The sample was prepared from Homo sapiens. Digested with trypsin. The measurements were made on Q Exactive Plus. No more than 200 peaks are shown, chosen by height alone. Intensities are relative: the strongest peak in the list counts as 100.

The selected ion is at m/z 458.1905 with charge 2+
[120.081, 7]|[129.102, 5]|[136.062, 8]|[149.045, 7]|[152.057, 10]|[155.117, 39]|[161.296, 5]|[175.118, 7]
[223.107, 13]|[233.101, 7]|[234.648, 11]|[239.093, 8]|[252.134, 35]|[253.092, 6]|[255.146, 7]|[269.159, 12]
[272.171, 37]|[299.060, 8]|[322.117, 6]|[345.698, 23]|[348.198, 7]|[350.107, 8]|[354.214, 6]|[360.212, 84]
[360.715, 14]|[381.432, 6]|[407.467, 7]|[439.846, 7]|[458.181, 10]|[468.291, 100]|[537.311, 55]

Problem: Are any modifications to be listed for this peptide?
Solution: Yes; phosphorylation on S1 and phosphorylation on S3.

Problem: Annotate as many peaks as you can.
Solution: 175.118 is y1 +R | 272.171 is y2 +P | 468.291 is y4 +PV | 234.648 is y4++ | 255.146 is y2-NH3 | 354.214 is y3-NH3 | 537.311 is y5-H3PO4 | 269.159 is y5-H3PO4++ | 350.107 is b3-H3PO4 | 253.092 is a2

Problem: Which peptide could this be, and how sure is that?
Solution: S[Phospho]LS[Phospho]PVPR
Match probability: 98%

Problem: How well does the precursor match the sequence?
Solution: m/z (calc) = 458.1905; error = +0.1 ppm.

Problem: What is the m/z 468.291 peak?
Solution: The ion observed at m/z 468.291 is y4. It represents the last 4 residues (PVPR), charge 1+.

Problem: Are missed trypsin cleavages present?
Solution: Missed sites: 0.